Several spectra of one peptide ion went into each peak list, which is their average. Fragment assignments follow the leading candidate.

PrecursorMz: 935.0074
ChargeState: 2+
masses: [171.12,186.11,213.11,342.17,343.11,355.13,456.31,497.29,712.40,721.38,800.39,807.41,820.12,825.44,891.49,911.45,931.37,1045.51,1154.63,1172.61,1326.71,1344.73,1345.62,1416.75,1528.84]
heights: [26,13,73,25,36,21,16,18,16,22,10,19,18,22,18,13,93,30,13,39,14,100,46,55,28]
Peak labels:
ion	m/z
y8	931.37
y10	1172.61
y12	1344.73
y14	1528.84
b2	213.11
b8	825.44
y6-NH3	712.40
y10-H2O	1154.63
y12-H2O	1326.71
y15-H2O++	820.12
b8-H2O	807.41
a5	497.29
y12 iso1	1345.62
Ranking: {"LVQIAATQLSDQLPESR": "probable, 90%"}
Chemical formula: C80H137N23O28
Theoretical neutral mass: 1868.0003 Da
Explained intensity: 64%
Backbone bonds with an ion: 6 of 16
Order taken from the database: L1-V2, I4-A5, A6-T7, S10-R17

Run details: The biological material was derived from Zea mays. Method used for fragmentation: HCD. MS2 resolution: low (0.5 m/z tolerance).